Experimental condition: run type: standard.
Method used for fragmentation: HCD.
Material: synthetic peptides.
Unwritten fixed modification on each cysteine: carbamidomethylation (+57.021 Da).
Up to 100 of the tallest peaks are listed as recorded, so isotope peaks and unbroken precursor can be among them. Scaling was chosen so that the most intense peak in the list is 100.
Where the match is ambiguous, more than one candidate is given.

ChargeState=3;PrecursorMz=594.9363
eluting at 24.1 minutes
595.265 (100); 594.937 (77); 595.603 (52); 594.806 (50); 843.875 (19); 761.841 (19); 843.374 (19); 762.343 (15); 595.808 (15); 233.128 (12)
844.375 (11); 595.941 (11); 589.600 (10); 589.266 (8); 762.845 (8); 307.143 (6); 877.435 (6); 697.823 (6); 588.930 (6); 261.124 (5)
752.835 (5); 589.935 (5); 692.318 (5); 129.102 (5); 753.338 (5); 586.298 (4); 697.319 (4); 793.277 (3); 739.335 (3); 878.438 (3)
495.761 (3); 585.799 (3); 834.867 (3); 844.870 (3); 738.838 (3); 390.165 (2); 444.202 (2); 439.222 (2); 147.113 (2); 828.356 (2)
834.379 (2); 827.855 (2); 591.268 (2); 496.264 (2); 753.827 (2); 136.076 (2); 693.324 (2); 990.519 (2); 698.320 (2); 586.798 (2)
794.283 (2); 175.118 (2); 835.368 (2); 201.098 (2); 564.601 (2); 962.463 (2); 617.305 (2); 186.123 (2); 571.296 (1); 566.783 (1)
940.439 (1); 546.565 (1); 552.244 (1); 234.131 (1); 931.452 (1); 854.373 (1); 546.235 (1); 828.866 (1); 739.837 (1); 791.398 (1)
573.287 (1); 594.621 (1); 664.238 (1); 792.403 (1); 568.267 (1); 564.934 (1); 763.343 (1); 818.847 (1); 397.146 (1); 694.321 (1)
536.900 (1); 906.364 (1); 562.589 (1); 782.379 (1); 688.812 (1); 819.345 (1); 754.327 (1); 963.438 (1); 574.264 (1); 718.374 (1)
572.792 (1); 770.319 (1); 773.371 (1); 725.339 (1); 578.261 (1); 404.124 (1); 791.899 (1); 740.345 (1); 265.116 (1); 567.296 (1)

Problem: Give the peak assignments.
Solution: 147.113 [y1 +K]; 307.143 [y2 +C]; 444.202 [y3 +H]; 591.268 [y4 +F]; 692.318 [y5 +T]; 877.435 [y7 +GK]; 439.222 [y7++]; 990.519 [y8 +L]; 495.761 [y8++]; 617.305 [y10++ +NE]; 697.319 [y11++ +C]; 761.841 [y12++ +E]; 843.374 [y13++ +Y]; 261.124 [b2 +PY]; 390.165 [b3 +E]; 664.238 [b5 +CN]; 793.277 [b6 +E]; 906.364 [b7 +L]; 738.838 [b12++]; 818.847 [b13++ +C]; 129.102 [y1-H2O]; 688.812 [y11-NH3++]; 752.835 [y12-H2O++]; 834.867 [y13-NH3++]; 233.128 [a2]; 588.930 [parent-H2O+++]; 589.266 [parent-NH3+++]; 594.937 [parent+++]; 186.123 [internal-GK]; 404.124 [internal-ECN]; 136.076 [imm. Y]; 234.131 [a2 13C]; 496.264 [y8++ 13C]; 589.600 [parent-NH3+++ 13C]; 589.935 [parent-NH3+++ 13C2]; 693.324 [y5 13C]; 694.321 [y5 13C2]; 697.823 [y11++ 13C]; 698.320 [y11++ 13C2]; 739.335 [b12++ 13C]; 739.837 [b12++ 13C2]; 740.345 [b12++ 13C3]; 753.338 [y12-H2O++ 13C]; 762.343 [y12++ 13C]; 762.845 [y12++ 13C2]; 763.343 [y12++ 13C3]; 794.283 [b6 13C]; 819.345 [b13++ 13C]; 835.368 [y13-NH3++ 13C]; 843.875 [y13++ 13C]; 844.375 [y13++ 13C2]; 844.870 [y13++ 13C3]; 878.438 [y7 13C]

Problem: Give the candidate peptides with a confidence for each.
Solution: PYECNELGKTFHCK - 99%